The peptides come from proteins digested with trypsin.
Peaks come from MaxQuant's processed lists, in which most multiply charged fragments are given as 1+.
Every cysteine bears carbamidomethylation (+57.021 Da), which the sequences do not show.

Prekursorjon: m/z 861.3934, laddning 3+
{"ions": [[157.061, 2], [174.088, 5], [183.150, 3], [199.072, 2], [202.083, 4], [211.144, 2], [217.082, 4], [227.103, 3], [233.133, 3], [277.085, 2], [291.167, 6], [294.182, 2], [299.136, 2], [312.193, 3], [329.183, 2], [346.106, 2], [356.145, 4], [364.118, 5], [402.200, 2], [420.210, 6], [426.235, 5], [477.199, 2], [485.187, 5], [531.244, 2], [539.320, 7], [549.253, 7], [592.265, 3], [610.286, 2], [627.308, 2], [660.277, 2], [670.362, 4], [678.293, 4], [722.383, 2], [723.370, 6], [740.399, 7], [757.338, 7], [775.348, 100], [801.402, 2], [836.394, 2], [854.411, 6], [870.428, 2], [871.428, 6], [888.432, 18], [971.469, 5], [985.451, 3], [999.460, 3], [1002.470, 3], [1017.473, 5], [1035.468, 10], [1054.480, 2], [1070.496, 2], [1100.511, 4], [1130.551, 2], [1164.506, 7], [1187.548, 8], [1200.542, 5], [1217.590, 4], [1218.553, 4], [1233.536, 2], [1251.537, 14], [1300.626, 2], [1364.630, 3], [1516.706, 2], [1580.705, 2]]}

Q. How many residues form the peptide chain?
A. 23 residues in total.

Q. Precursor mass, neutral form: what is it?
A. 2581.158 Da, calculated as (m/z − 1.00728) × 3.

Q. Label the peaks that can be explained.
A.
  291.167 y3 +GSK
  420.210 y4 +E
  549.253 y5 +E
  678.293 y6 +E
  775.348 y7 +P
  888.432 y8 +I
  1035.468 y9 +M[Oxidation]
  1164.506 y10 +E
  1251.537 y11 +S
  1364.630 y12 +L
  1580.705 y14 +SE
  202.083 b2 +NS
  299.136 b3 +P
  627.308 b6 +LTN
  740.399 b7 +I
  871.428 b8 +M
  1002.470 b9 +M
  1218.553 b11 +SE
  402.200 y4-H2O
  531.244 y5-H2O
  660.277 y6-H2O
  757.338 y7-H2O
  870.428 y8-H2O
  971.469 y9-CH4SO
  1100.511 y10-CH4SO
  1187.548 y11-CH4SO
  1233.536 y11-H2O
  1300.626 y12-CH4SO
  1516.706 y14-CH4SO
  610.286 b6-NH3
  722.383 b7-H2O
  723.370 b7-NH3
  854.411 b8-NH3
  985.451 b9-NH3
  1200.542 b11-H2O
  174.088 a2
  183.150 int(PL-CO)
  199.072 int(SE-H2O)
  211.144 int(PL)
  217.082 int(SE)
  227.103 int(PE)
  277.085 int(EM[Oxidation])
  294.182 int(PLT-H2O)
  312.193 int(PLT)
  329.183 int(LTN)
  346.106 int(SEM[Oxidation]-H2O)
  356.145 int(PEE)
  364.118 int(SEM[Oxidation])
  426.235 int(PLTN)
  477.199 int(LSEM[Oxidation])
  485.187 int(PEEE)
  539.320 int(PLTNI)
  670.362 int(PLTNIM)

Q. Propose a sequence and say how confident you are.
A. NSPLTNIMMSELSEM[Oxidation]IPEEEGSK (confidence 99%)

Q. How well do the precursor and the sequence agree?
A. Compared with the calculated m/z (861.3939), the error amounts to -0.5 ppm.